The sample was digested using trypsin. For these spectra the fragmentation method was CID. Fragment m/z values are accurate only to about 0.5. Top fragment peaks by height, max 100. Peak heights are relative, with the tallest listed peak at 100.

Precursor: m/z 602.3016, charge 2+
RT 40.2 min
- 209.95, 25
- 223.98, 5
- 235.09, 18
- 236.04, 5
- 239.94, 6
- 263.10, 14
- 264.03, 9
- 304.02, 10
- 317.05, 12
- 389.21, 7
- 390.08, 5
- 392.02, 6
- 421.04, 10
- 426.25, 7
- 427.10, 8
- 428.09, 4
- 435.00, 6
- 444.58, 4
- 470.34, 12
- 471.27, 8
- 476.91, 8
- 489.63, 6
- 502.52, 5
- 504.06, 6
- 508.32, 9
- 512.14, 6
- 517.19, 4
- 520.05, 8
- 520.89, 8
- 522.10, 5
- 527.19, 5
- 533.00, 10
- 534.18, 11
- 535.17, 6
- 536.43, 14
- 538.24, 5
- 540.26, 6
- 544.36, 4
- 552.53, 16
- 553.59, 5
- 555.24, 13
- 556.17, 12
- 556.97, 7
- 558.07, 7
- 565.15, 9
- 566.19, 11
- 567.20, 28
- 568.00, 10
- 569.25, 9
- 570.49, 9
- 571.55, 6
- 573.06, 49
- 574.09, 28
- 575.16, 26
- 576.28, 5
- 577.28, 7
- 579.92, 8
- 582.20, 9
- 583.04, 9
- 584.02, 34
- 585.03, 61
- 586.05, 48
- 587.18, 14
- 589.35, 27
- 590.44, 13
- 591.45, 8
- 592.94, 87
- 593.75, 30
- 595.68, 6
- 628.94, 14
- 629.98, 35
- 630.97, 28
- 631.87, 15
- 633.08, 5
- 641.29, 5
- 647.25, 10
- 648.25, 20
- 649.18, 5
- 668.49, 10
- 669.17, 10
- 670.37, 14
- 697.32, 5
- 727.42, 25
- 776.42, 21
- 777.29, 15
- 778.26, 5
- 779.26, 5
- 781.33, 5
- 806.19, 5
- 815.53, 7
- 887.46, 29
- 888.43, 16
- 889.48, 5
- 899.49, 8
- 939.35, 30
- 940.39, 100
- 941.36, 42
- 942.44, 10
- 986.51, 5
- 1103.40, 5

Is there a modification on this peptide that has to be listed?
Yes, it bears carbamidomethylation on C1 and carbamidomethylation on C4.

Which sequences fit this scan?
C(+57.02)GVC(+57.02)GPALITR
Estimated confidence: 0.99
Competing matches: none in contention

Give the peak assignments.
389.21 is y3, 573.06 is y5, 670.37 is y6, 727.42 is y7, 887.46 is y8, 986.51 is y9, 317.05 is b3, 476.91 is b4, 534.18 is b5, 555.24 is y5-H2O, 592.94 is parent-H2O++, 888.43 is y8 isotope

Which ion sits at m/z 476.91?
Ion: b4. m/z: 476.91. Corresponds to the first 4 residues (CGVC), charge 1+.